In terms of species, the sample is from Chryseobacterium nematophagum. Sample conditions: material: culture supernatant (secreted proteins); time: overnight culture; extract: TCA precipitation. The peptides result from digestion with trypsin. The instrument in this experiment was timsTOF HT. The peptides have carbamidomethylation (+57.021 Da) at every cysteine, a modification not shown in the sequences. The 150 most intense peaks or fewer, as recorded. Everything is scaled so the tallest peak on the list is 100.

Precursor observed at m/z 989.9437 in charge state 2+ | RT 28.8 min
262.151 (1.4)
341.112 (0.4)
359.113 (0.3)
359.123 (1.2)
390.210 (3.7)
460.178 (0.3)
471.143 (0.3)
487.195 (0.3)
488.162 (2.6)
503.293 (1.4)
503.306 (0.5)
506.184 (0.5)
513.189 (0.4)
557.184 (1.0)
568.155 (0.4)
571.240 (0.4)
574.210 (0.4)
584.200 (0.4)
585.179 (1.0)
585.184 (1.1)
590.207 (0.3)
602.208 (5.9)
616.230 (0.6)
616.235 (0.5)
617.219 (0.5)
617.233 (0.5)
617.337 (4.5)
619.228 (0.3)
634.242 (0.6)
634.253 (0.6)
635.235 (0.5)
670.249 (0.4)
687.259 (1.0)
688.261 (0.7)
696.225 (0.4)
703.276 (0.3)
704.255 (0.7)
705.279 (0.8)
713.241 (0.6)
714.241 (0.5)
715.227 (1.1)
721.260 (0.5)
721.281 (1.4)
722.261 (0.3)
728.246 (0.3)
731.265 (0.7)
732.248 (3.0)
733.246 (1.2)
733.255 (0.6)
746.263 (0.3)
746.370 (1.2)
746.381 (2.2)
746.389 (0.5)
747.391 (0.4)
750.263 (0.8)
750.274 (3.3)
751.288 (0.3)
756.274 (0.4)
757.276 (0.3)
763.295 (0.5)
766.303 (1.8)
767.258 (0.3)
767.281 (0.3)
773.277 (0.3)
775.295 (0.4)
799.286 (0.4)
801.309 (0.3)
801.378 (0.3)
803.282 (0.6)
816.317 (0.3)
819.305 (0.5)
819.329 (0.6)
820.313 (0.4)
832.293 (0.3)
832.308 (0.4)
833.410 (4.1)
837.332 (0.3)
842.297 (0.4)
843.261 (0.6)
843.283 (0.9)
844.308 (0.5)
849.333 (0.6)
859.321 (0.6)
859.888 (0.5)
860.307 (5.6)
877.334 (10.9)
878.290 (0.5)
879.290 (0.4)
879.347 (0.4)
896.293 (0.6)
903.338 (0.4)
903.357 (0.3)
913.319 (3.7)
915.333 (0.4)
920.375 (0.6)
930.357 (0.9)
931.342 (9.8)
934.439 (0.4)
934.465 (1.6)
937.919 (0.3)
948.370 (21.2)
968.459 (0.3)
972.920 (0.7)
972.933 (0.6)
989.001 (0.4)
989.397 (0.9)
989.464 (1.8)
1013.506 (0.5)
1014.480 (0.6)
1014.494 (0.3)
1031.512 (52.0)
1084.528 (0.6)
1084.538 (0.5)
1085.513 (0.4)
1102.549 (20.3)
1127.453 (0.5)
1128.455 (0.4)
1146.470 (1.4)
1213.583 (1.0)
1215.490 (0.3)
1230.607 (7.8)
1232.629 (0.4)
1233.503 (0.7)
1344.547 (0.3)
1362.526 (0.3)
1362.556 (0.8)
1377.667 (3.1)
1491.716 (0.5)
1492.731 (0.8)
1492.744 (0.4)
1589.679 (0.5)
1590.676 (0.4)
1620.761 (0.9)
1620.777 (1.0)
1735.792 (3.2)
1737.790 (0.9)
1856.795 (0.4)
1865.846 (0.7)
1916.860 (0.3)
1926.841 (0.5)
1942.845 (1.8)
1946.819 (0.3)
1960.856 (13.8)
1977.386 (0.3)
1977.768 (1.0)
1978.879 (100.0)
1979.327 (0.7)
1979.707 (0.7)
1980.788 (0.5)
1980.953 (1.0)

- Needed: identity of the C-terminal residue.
  Residue: arginine (R).

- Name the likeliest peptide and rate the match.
  NEDENFQAPTSENIQSR
Confidence in the match: 0.99

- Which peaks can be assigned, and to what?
  y2: 262.151
b3-H2O: 341.112
b3: 359.123
y3: 390.210
b4-NH3: 471.143
b4: 488.162
y4: 503.293
a5: 574.210
b5-H2O: 584.200
b5-NH3: 585.184
b5: 602.208
y5: 617.337
b6-H2O: 731.265
b6-NH3: 732.248
b6-NH3 13C: 733.246
b6-NH3 13C: 733.255
y13^2+: 746.370
y6: 746.381
y6 13C: 747.391
y7: 833.410
a7: 849.333
b7-H2O: 859.321
y15-NH3^2+: 859.888
b7-NH3: 860.307
b7: 877.334
a8: 920.375
b8-H2O: 930.357
b8-NH3: 931.342
y8: 934.465
b8: 948.370
y9-H2O: 1013.506
y9-NH3: 1014.480
y9: 1031.512
y10-H2O: 1084.538
y10-NH3: 1085.513
y10: 1102.549
b10: 1146.470
y11-NH3: 1213.583
b11-H2O: 1215.490
y11: 1230.607
b11: 1233.503
b12-H2O: 1344.547
b12: 1362.556
y12: 1377.667
y13: 1491.716
y13 13C: 1492.731
b14: 1589.679
b14 13C: 1590.676
y14: 1620.777
y15: 1735.792
precursor: 1978.879

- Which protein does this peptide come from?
  DUF4377 domain-containing protein (D1632_09285, A0A3M7LDV6), residues 11 to 27.

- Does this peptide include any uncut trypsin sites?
  It has none.

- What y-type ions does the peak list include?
  y2, y3, y4, y5, y6, y7, y8, y9, y10, y11, y12, y13, y14 and y15.